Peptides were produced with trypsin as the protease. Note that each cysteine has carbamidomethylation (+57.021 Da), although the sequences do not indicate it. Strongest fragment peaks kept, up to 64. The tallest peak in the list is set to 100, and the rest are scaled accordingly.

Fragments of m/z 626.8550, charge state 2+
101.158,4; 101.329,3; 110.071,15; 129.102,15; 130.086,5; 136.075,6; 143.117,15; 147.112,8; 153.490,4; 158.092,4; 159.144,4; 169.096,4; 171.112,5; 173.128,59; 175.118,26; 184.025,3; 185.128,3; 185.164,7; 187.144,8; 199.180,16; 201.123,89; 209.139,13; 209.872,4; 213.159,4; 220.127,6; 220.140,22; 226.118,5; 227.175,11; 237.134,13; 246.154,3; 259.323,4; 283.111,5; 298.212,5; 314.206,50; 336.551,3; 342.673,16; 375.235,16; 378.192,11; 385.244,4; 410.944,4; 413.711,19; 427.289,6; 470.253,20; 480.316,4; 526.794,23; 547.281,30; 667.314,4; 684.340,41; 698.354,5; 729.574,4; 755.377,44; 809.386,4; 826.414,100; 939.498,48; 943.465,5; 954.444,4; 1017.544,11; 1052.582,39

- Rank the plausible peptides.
  TVLIAAHGN(deam)SLR
Posterior probability: 0.98
Competing matches: n/a

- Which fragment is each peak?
  immonium H 110.071
y1-NH3 158.092
a2 173.128
y1 175.118
int(IA) 185.128
int(VL-CO) 185.164
int(LI-CO) 199.180
b2 201.123
int(VL) 213.159
int(LI) 227.175
int(LIA) 298.212
b3 314.206
y6++ 342.673
y3 375.235
y7++ 378.192
y8++ 413.711
b4 427.289
y9++ 470.253
b5-H2O 480.316
y10++ 526.794
y5 547.281
y6-NH3 667.314
y6 684.340
y7 755.377
y8-NH3 809.386
y8 826.414
y9 939.498
y10 1052.582